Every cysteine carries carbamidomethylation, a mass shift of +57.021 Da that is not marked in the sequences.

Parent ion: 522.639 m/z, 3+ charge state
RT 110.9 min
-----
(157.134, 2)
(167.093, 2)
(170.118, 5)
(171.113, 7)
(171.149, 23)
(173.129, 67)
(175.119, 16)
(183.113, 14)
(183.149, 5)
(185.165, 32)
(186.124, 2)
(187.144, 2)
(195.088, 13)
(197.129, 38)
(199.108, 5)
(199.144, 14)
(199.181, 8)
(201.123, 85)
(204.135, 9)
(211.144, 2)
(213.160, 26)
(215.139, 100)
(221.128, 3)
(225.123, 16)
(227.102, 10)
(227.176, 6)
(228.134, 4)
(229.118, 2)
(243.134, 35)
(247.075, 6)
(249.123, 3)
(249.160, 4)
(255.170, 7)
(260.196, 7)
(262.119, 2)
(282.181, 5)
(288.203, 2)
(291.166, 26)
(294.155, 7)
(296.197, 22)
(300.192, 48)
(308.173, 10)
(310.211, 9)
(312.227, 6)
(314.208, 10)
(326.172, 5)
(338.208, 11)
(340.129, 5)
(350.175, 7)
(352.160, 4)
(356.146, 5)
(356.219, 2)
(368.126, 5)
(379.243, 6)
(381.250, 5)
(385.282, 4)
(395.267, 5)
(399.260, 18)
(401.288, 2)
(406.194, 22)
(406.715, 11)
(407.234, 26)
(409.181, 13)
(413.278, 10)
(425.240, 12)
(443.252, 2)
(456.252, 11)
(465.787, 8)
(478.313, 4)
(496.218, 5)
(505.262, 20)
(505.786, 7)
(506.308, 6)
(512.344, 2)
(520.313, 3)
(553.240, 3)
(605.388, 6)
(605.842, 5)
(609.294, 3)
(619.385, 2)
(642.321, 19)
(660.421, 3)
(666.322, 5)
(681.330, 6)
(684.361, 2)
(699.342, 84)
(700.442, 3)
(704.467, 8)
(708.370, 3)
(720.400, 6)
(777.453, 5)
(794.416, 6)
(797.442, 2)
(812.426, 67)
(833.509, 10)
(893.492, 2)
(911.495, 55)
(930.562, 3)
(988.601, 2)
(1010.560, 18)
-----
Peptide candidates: not identified
Observed mass: 1564.895 Da

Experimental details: enzyme=trypsin. Instrument of acquisition: Q Exactive.